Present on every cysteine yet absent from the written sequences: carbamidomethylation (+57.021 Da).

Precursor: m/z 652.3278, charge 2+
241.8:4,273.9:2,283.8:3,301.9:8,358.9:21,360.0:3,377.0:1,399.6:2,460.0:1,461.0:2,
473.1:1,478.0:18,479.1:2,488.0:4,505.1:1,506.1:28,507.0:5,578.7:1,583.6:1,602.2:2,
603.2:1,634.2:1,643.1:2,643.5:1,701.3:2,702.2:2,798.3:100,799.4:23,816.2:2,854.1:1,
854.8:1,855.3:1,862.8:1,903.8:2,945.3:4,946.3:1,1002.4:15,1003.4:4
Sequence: DWGFPVNPLMK (near certain)
Intensity explained: 87%; Backbone bonds with an ion: 5 of 10; Order not fixed by the main ion series: D1-W2, P5-V6, P8-K11
Interpreted peaks:
273.9  a2
283.8  b2-H2O
358.9  b3
360.0  b3 iso1
399.6  y7++
478.0  a4
488.0  b4-H2O
506.1  b4
507.0  b4 iso1
602.2  y5
702.2  b6
798.3  y7
799.4  y7 iso1
816.2  b7
945.3  y8
946.3  y8 iso1
1002.4  y9
1003.4  y9 iso1

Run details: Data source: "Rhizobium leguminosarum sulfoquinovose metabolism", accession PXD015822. Source organism: Rhizobium cf. leguminosarum. Sample details: material: whole cell lysate; treatment: sulfoquinovose. Proteolysis was carried out with trypsin. Instrument and fragmentation method: LTQ Orbitrap Elite, CID. MS2 resolution: low (0.5 m/z tolerance).